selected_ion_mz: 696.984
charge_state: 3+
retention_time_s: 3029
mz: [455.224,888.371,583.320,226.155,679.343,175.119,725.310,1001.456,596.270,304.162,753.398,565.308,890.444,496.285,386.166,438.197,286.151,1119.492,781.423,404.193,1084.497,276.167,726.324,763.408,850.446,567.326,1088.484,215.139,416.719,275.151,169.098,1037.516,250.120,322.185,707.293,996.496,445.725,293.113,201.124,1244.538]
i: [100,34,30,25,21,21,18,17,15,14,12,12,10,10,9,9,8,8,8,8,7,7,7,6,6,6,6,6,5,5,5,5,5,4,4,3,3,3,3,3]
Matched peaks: 175.12 -> y1+ +R; 304.16 -> y2+ +E; 596.27 -> y4+ +YE; 725.31 -> y5+ +E; 888.37 -> y6+ +Y; 1001.46 -> y7+ +L; 286.15 -> b2+ +RE; 496.29 -> b4+ +PL; 583.32 -> b5+ +S; 781.42 -> b7+ +PT; 1088.48 -> b9+ +C[+57.0215]M[+15.9949]; 707.29 -> y5-H2O+; 1084.50 -> y8-CH4SO+; 565.31 -> b5-H2O+; 763.41 -> b7-H2O+; 201.12 -> int LS; 293.11 -> int YE
Match: REPLSPTC[+57.0215]M[+15.9949]LYEYEER
P(correct): 99%
Mods: carbamidomethylation on C8 and oxidation on M9
Formula: C89H137N23O31S2
Matched intensity: 44%
Cleavages seen: 10 of 15
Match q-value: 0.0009
Termini: one end was not made by the enzyme
Residues whose order the peaks leave open: R1-E2, P3-L4, P6-T7, C8-M9, Y13-E14

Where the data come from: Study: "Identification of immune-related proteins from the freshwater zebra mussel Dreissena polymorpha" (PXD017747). The sample was taken from Dreissena polymorpha. The study looks for immune proteins of the zebra mussel Dreissena polymorpha by exposing pooled hemolymph ex vivo for 4 h to the protozoan Cryptosporidium parvum or to RNA poly I:C (a virus mimic), against unexposed controls. Hemocytes and plasma were analysed separately by label-free shotgun proteomics, with five replicates per condition and compartment. Digest: trypsin. Which instrument? Q Exactive HF.